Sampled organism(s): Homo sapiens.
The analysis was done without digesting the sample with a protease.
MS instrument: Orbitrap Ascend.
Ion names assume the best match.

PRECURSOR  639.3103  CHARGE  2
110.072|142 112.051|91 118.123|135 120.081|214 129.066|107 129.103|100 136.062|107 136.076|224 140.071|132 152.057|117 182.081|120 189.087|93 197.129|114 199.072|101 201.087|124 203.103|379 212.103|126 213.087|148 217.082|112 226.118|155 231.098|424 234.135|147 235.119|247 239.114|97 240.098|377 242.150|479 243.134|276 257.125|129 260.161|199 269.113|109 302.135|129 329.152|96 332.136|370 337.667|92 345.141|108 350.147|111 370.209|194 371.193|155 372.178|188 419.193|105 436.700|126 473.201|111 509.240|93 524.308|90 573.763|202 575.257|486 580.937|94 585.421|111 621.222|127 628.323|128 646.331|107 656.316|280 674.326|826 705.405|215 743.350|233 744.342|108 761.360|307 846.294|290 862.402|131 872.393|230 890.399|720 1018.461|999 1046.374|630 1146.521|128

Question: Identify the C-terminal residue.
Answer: That is leucine or isoleucine (L/I).

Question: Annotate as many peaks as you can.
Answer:
m/z 260.161: y2 +QL
m/z 235.119: b2 +HP
m/z 350.147: b3 +D
m/z 575.257: b5 +PQ
m/z 674.326: b6 +V
m/z 337.667: b6^2
m/z 761.360: b7 +S
m/z 890.399: b8 +E
m/z 1018.461: b9 +Q
m/z 1146.521: b10 +Q
m/z 573.763: b10^2
m/z 242.150: y2-H2O
m/z 243.134: y2-NH3
m/z 370.209: y3-H2O
m/z 371.193: y3-NH3
m/z 332.136: b3-H2O
m/z 656.316: b6-H2O
m/z 329.152: b6-NH3^2
m/z 743.350: b7-H2O
m/z 372.178: b7-H2O^2
m/z 872.393: b8-H2O
m/z 436.700: b8-H2O^2
m/z 646.331: a6
m/z 862.402: a8
m/z 189.087: SE-CO internal
m/z 199.072: SE-H2O internal
m/z 213.087: PD internal
m/z 217.082: SE internal
m/z 226.118: PQ internal
m/z 257.125: QQ internal
m/z 345.141: SEQ internal
m/z 473.201: SEQQ internal
m/z 110.072: immonium H

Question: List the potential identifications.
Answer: HPDPQVSEQQL
Estimated probability: 0.99

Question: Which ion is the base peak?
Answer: m/z 1018.461 corresponds to b9, i.e. the first 9 residues (HPDPQVSEQ), charge 1+.

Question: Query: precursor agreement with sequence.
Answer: Calculated m/z 639.3097 implies an error of +1.0 ppm.